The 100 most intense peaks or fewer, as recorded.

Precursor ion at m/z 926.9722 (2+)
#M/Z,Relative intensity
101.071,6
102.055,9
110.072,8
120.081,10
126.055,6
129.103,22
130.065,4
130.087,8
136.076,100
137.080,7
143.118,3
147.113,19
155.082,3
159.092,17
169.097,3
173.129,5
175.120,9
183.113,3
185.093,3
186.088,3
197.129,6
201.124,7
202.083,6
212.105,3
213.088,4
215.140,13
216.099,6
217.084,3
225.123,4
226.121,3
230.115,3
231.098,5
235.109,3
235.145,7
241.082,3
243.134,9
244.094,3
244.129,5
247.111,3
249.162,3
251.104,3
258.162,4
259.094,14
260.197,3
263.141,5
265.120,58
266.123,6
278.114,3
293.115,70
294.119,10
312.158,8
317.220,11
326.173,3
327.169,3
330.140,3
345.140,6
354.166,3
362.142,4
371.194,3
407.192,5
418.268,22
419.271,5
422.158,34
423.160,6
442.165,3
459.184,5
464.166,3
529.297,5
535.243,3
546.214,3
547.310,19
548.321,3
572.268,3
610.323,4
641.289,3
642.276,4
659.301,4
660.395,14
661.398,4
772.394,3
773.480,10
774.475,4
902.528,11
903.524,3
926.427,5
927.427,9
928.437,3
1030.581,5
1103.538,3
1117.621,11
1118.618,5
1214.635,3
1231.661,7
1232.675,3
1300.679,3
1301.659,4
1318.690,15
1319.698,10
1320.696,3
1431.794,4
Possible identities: {"YEELSNSQELLETGIK": "fairly high, 90%"}
Mods: none
Share of listed intensity explained: 75%
Backbone bonds with an ion: 14 of 15
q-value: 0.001
Specificity: one end was not made by the enzyme
Order not fixed by the main ion series: Y1-E2
Matched peaks: 147.113 -> y1 | 260.197 -> y2 | 317.220 -> y3 | 418.268 -> y4 | 547.310 -> y5 | 660.395 -> y6 | 773.480 -> y7 | 902.528 -> y8 | 1030.581 -> y9 | 1117.621 -> y10 | 1231.661 -> y11 | 1318.690 -> y12 | 293.115 -> b2 | 422.158 -> b3 | 535.243 -> b4 | 129.103 -> y1-H2O | 130.087 -> y1-NH3 | 529.297 -> y5-H2O | 1214.635 -> y11-NH3 | 1300.679 -> y12-H2O | 1301.659 -> y12-NH3 | 772.394 -> y14-NH3^2 | 265.120 -> a2 | 173.129 -> internal LS-CO | 183.113 -> internal LS-H2O | 201.124 -> internal LS | 202.083 -> internal SN | 213.088 -> internal ET-H2O | 215.140 -> internal EL-CO | 216.099 -> internal SQ | 225.123 -> internal EL-H2O | 231.098 -> internal ET | 241.082 -> internal EE-H2O | 243.134 -> internal EL | 259.094 -> internal EE | 330.140 -> internal NSQ | 345.140 -> internal SQE | 371.194 -> internal QEL | 459.184 -> internal NSQE | 101.071 -> Q immonium | 102.055 -> E immonium | 136.076 -> Y immonium | 137.080 -> Y immonium isotope | 266.123 -> a2 isotope | 294.119 -> b2 isotope | 419.271 -> y4 isotope | 423.160 -> b3 isotope | 661.398 -> y6 isotope | 903.524 -> y8 isotope | 1118.618 -> y10 isotope | 1319.698 -> y12 isotope | 1320.696 -> y12 2nd isotope

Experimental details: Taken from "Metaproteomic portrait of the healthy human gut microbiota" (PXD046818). Digestion was done with trypsin. Instrument = orbitrap; fragmentation = HCD.